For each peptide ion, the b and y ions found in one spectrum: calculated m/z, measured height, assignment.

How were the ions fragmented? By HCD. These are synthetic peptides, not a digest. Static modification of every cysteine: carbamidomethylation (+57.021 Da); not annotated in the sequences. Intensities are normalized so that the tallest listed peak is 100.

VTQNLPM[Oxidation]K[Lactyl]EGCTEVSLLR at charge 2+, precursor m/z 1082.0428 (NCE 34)
175.119 / 100 "y(1)"; 288.203 / 45 "y(2)"; 443.225 / 15 "b(4)"; 488.319 / 80 "y(4)"; 556.309 / 11 "b(5)"
716.430 / 11 "y(6)"

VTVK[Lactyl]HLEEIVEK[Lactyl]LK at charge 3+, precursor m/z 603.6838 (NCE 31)
147.113 / 35 "y(1)"; 201.123 / 87 "b(2)"; 260.197 / 31 "y(2)"; 295.181 / 10 "y(4)^2+"; 300.192 / 14 "b(3)"
344.716 / 9 "y(5)^2+"; 375.729 / 1 "b(6)^2+"; 440.250 / 7 "b(7)^2+"; 460.313 / 36 "y(3)"; 500.308 / 2 "b(4)"
504.772 / 17 "b(8)^2+"; 561.314 / 2 "b(9)^2+"; 589.356 / 71 "y(4)"; 610.848 / 3 "b(10)^2+"; 637.367 / 11 "b(5)"
655.372 / 43 "y(10)^2+"; 675.369 / 4 "b(11)^2+"; 688.424 / 100 "y(5)"; 750.451 / 8 "b(6)"; 755.430 / 47 "y(11)^2+"
801.508 / 23 "y(6)"; 804.964 / 62 "y(12)^2+"; 855.488 / 97 "y(13)^2+"; 879.493 / 9 "b(7)"; 930.551 / 32 "y(7)"
1008.536 / 40 "b(8)"; 1059.593 / 29 "y(8)"; 1121.620 / 15 "b(9)"; 1172.677 / 28 "y(9)"; 1309.736 / 31 "y(10)"
1349.731 / 4 "b(11)"; 1509.852 / 1 "y(11)"

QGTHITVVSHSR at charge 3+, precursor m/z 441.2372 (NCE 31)
175.119 / 12 "y(1)"; 186.087 / 2 "b(2)"; 200.109 / 15 "y(3)^2+"; 212.601 / 1 "b(4)^2+"; 243.625 / 27 "y(4)^2+"
262.151 / 21 "y(2)"; 287.135 / 2 "b(3)"; 293.159 / 15 "y(5)^2+"; 319.666 / 4 "b(6)^2+"; 342.693 / 5 "y(6)^2+"
393.217 / 4 "y(7)^2+"; 399.210 / 32 "y(3)"; 424.194 / 6 "b(4)"; 449.759 / 7 "y(8)^2+"; 486.242 / 100 "y(4)"
518.288 / 4 "y(9)^2+"; 537.278 / 1 "b(5)"; 568.812 / 2 "y(10)^2+"; 585.310 / 52 "y(5)"; 597.323 / 3 "y(11)^2+"
638.326 / 4 "b(6)"; 684.379 / 19 "y(6)"; 737.394 / 5 "b(7)"; 785.426 / 27 "y(7)"; 836.462 / 1 "b(8)"
898.510 / 3 "y(8)"

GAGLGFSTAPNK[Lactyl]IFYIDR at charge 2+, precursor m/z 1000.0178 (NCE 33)
129.066 / 2 "b(2)"; 175.119 / 24 "y(1)"; 186.087 / 8 "b(3)"; 290.146 / 7 "y(2)"; 299.171 / 2 "b(4)"
356.193 / 3 "b(5)"; 403.230 / 4 "y(3)"; 503.261 / 2 "b(6)"; 566.293 / 12 "y(4)"; 590.293 / 1 "b(7)"
619.332 / 8 "y(9)^2+"; 713.362 / 17 "y(5)"; 826.446 / 9 "y(6)"; 1026.562 / 4 "y(7)"; 1140.605 / 4 "y(8)"
1237.658 / 100 "y(9)"; 1308.695 / 34 "y(10)"; 1409.742 / 23 "y(11)"; 1496.774 / 38 "y(12)"; 1643.843 / 8 "y(13)"
1700.864 / 15 "y(14)"

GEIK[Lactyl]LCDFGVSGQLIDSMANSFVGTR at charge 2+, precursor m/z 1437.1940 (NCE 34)
175.119 / 52 "y(1)"; 300.155 / 39 "b(3)"; 333.188 / 90 "y(3)"; 432.257 / 65 "y(4)"; 500.271 / 67 "b(4)"
851.437 / 57 "y(8)"; 1069.510 / 100 "y(10)"; 1184.536 / 77 "y(11)"; 1297.620 / 68 "y(12)"; 1682.817 / 88 "y(16)"
1838.906 / 33 "y(18)"

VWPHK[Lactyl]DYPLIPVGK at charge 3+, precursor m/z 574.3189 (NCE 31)
147.113 / 57 "y(1)"; 152.105 / 1 "y(3)^2+"; 200.631 / 3 "y(4)^2+"; 204.134 / 33 "y(2)"; 286.155 / 17 "b(2)"
303.203 / 13 "y(3)"; 362.242 / 16 "y(7)^2+"; 400.255 / 100 "y(4)"; 418.208 / 6 "b(6)^2+"; 499.740 / 3 "b(7)^2+"
501.287 / 1 "y(9)^2+"; 513.340 / 15 "y(5)"; 601.345 / 1 "y(10)^2+"; 604.809 / 1 "b(9)^2+"; 626.424 / 9 "y(6)"
661.351 / 23 "b(10)^2+"; 669.874 / 9 "y(11)^2+"; 718.401 / 19 "y(12)^2+"; 720.383 / 10 "b(5)"; 723.476 / 13 "y(7)"
811.440 / 1 "y(13)^2+"; 835.410 / 6 "b(6)"; 886.540 / 3 "y(8)"; 998.473 / 10 "b(7)"; 1001.567 / 8 "y(9)"
1201.683 / 3 "y(10)"; 1208.610 / 2 "b(9)"

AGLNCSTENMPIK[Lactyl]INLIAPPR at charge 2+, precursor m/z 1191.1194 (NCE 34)
129.066 / 1 "b(2)"; 175.119 / 26 "y(1)"; 242.150 / 7 "b(3)"; 272.172 / 6 "y(2)"; 356.193 / 9 "b(4)"
369.224 / 54 "y(3)"; 440.262 / 36 "y(4)"; 553.346 / 9 "y(5)"; 666.430 / 7 "y(6)"; 780.473 / 20 "y(7)"
893.557 / 17 "y(8)"; 1093.673 / 15 "y(9)"; 1206.757 / 4 "y(10)"; 1303.810 / 100 "y(11)"; 1434.850 / 18 "y(12)"
1548.893 / 17 "y(13)"; 1677.936 / 11 "y(14)"; 1778.983 / 5 "y(15)"; 1866.015 / 4 "y(16)"

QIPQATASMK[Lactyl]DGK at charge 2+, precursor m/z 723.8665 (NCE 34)
147.113 / 4 "y(1)"; 204.134 / 16 "y(2)"; 242.150 / 16 "b(2)"; 319.161 / 10 "y(3)"; 339.203 / 2 "b(3)"
455.221 / 2 "y(8)^2+"; 519.277 / 15 "y(4)"; 603.295 / 55 "y(11)^2+"; 650.318 / 13 "y(5)"; 737.350 / 26 "y(6)"
808.387 / 27 "y(7)"; 909.435 / 41 "y(8)"; 980.472 / 77 "y(9)"; 1108.530 / 15 "y(10)"; 1205.583 / 100 "y(11)"

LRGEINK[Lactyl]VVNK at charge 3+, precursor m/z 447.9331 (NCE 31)
147.113 / 83 "y(1)"; 180.616 / 2 "y(3)^2+"; 228.632 / 4 "b(4)^2+"; 230.150 / 17 "y(4)^2+"; 261.156 / 97 "y(2)"
270.192 / 14 "b(2)"; 285.174 / 3 "b(5)^2+"; 330.208 / 13 "y(5)^2+"; 342.195 / 13 "b(6)^2+"; 360.224 / 100 "y(3)"
387.229 / 11 "y(6)^2+"; 442.253 / 68 "b(7)^2+"; 456.257 / 90 "b(4)"; 459.293 / 84 "y(4)"; 491.788 / 5 "b(8)^2+"
569.341 / 40 "b(5)"; 659.409 / 40 "y(5)"; 683.383 / 44 "b(6)"; 773.452 / 19 "y(6)"; 883.500 / 22 "b(7)"
982.568 / 12 "b(8)"

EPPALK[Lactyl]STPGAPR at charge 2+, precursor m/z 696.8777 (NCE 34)
175.119 / 34 "y(1)"; 227.103 / 10 "b(2)"; 272.172 / 20 "y(2)"; 400.230 / 8 "y(4)"; 497.283 / 61 "y(5)"
583.830 / 28 "y(11)^2+"; 598.331 / 44 "y(6)"; 632.356 / 26 "y(12)^2+"; 685.363 / 100 "y(7)"; 885.479 / 91 "y(8)"
998.563 / 42 "y(9)"; 1069.600 / 26 "y(10)"; 1166.653 / 82 "y(11)"

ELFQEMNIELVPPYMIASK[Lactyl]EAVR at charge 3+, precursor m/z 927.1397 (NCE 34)
175.119 / 27 "y(1)"; 243.134 / 14 "b(2)"; 274.187 / 4 "y(2)"; 345.224 / 6 "y(3)"; 474.267 / 5 "y(4)"
518.261 / 5 "b(4)"; 647.304 / 6 "b(5)"; 668.850 / 8 "y(11)^2+"; 674.383 / 3 "y(5)"; 717.376 / 100 "y(12)^2+"
761.415 / 22 "y(6)"; 778.344 / 6 "b(6)"; 832.452 / 37 "y(7)"; 892.387 / 11 "b(7)"; 945.536 / 25 "y(8)"
1005.471 / 13 "b(8)"; 1076.577 / 27 "y(9)"; 1134.514 / 6 "b(9)"; 1239.640 / 18 "y(10)"; 1247.598 / 3 "b(10)"
1336.693 / 30 "y(11)"; 1433.746 / 56 "y(12)"

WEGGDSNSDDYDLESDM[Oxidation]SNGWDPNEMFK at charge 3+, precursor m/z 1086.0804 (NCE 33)
147.113 / 19 "y(1)"; 294.181 / 22 "y(2)"; 316.129 / 5 "b(2)"; 425.222 / 16 "y(3)"; 554.264 / 12 "y(4)"
668.307 / 8 "y(5)"; 765.360 / 100 "y(6)"; 833.306 / 6 "b(8)"; 880.387 / 36 "y(7)"; 1063.360 / 6 "b(10)"
1066.466 / 13 "y(8)"; 1123.488 / 21 "y(9)"; 1237.531 / 12 "y(10)"; 1324.563 / 8 "y(11)"; 1341.450 / 16 "b(12)"